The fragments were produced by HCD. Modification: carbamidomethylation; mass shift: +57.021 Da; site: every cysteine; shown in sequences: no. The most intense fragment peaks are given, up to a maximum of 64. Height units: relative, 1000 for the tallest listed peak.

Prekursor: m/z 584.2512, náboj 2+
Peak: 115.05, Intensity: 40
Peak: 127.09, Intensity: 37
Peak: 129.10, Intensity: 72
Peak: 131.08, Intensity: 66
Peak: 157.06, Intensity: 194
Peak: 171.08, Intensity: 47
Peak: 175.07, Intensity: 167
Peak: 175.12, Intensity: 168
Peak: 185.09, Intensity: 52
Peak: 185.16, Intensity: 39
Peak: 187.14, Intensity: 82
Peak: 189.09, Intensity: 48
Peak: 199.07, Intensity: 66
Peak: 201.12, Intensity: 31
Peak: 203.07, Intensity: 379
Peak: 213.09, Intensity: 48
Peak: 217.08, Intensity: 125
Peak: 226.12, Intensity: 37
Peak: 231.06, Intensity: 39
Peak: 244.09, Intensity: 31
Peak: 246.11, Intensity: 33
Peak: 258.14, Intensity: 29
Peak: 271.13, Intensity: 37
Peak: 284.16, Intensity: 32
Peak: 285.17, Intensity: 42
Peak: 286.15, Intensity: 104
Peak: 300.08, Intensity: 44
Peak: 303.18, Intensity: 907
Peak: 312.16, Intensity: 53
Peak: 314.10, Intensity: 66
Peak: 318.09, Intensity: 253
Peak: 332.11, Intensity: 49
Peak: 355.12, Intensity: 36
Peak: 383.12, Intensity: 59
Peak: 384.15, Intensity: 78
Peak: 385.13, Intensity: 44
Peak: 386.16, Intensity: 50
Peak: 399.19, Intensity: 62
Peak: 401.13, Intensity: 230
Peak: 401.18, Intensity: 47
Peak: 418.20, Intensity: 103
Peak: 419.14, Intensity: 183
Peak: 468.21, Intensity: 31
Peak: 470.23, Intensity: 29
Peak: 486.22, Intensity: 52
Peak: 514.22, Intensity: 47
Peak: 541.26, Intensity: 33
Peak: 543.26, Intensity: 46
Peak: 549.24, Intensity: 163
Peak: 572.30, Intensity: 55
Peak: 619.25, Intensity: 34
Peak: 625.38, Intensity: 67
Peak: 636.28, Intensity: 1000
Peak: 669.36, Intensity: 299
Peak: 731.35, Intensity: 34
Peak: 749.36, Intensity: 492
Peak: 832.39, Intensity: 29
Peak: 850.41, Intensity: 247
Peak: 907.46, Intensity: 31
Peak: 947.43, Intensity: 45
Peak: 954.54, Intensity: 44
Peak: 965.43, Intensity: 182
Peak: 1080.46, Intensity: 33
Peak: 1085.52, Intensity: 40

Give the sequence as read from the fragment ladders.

The precursor sits at m/z 584.2512 with charge 2+, so the neutral mass is 1166.488 Da.

For the y series, read from the C-terminus and start from water plus a proton (19.018):
y1 175.12: +156.10 = R
y2 303.18: +128.06 = Q
y3 418.20: +115.02 = D
y4 549.24: +131.04 = M
y5 636.28: +87.04 = S
y6 749.36: +113.08 = L/I
y7 850.41: +101.05 = T
y8 965.43: +115.02 = D
y9 1080.46: +115.03 = D
MH+ minus the last y ion: 87.04 = S

b series, read from the N-terminus, starting from a proton (1.007):
b2 203.07: +202.06 = a gap that fits A + M, or D + S (order open)
b3 318.09: +115.02 = D
b4 419.14: +101.05 = T
b6 619.25: +200.11 = a gap that fits L/I + S, or T + V (order open)

SDDTLSMDQR is the matched peptide, and its calculated mass is 1166.487 Da. The masses do not tell L from I, so that choice is not read from the ladders.

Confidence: 99%
Assignments:
- y1, 175.12
- y2, 303.18
- y3, 418.20
- y4, 549.24
- y5, 636.28
- y6, 749.36
- y7, 850.41
- y8, 965.43
- y9, 1080.46
- b2, 203.07
- b3, 318.09
- b4, 419.14
- b6, 619.25
- y2-H2O, 285.17
- y2-NH3, 286.15
- y3-NH3, 401.18
- y6-H2O, 731.35
- y7-H2O, 832.39
- y8-H2O, 947.43
- b3-H2O, 300.08
- b4-H2O, 401.13
- b5-H2O, 514.22
- a2, 175.07
- DT-CO internal, 189.09
- DT-H2O internal, 199.07
- LS internal, 201.12
- DT internal, 217.08
- DD internal, 231.06
- DQ internal, 244.09
- DDT-H2O internal, 314.10
- DDT internal, 332.11